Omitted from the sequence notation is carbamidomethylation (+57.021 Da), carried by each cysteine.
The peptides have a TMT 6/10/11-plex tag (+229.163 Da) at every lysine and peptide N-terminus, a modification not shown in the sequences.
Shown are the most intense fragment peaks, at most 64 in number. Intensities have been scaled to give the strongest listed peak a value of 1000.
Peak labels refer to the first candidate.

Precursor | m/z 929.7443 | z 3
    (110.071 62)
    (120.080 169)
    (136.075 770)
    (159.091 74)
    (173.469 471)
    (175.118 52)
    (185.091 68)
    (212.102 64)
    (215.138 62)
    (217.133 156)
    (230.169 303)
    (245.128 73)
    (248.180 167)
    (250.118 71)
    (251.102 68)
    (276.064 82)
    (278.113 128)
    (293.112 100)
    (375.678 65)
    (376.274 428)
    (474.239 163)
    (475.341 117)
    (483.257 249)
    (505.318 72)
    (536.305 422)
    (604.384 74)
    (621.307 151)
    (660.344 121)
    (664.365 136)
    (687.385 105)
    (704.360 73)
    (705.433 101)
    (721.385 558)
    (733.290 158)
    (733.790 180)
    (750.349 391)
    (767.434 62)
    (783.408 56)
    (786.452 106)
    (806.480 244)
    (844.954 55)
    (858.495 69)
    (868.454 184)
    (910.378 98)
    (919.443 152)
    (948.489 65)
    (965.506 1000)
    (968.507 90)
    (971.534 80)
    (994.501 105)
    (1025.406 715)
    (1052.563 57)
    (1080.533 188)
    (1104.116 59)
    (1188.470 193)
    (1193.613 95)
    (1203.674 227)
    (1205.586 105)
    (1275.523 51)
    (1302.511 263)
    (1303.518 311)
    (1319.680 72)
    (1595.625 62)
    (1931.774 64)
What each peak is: 376.274 y1 +K; 536.305 y2 +C; 664.365 y3 +Q; 721.385 y4 +G; 868.454 y5 +F; 965.506 y6 +P; 483.257 y6²⁺; 1080.533 y7 +D; 1193.613 y8 +L; 474.239 b2 +ED; 621.307 b3 +F; 750.349 b4 +E; 910.378 b5 +C; 1025.406 b6 +D; 1188.470 b7 +Y; 1302.511 b8 +N; 704.360 y4-NH3; 217.133 int. PF-CO; 245.128 int. PF; 250.118 int. YN-CO; 276.064 int. CD; 278.113 int. YN; 293.112 int. YE; 120.080 F immonium; 136.075 Y immonium; 230.169 tag ion; 1303.518 b8 13C
Match: EDFECDYNYELDPFGQCK, very strong, 99%
Modifications: only the fixed ones
Source protein: Vacuolar protein sorting/targeting protein 10 (CTHT_0009300, G0S0A2)
Residues: 1299-1316
Measured neutral mass: 2786.211 Da
Residues the ladder does not order: E1-D2, Y9-E10

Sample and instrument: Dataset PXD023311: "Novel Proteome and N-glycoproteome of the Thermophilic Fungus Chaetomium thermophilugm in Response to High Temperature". Sampled organism(s): Thermochaetoides thermophila. Recorded for this sample: strain: CGMCC 3.17990; material: mycelium; medium: CCM medium; time: 3 days growth; temperature: 30, 50 and 55 °C mixed in one TMT set; fraction: 4. Cleavage enzyme: trypsin. Which instrument and fragmentation? Q Exactive Plus and HCD.